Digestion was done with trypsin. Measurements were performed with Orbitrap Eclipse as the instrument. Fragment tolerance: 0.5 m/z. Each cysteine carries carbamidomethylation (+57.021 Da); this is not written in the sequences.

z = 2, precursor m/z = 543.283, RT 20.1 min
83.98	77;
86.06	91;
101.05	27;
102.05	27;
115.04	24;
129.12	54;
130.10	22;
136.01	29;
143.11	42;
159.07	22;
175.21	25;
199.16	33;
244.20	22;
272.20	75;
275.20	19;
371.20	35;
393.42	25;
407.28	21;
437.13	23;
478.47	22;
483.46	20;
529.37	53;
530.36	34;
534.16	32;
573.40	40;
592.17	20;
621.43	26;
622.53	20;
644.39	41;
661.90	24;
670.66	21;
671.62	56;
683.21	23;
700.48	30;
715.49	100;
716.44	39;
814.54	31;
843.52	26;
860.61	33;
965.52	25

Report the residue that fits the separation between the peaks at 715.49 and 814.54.
The step is 99.05; valine (V) has residue mass 99.07 and matches it.

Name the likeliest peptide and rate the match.
AAEVADSAVPR
Chance of being right: 99%

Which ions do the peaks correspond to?
a2 = 115.04; b2 = 143.11; y1 = 175.21; a3 = 244.20; y2 or b3 = 272.20; b4 or y3 = 371.20; y5 = 529.37; precursor-H2O++ = 534.16; y6 = 644.39; y7 = 715.49; y7 13C = 716.44; y8 = 814.54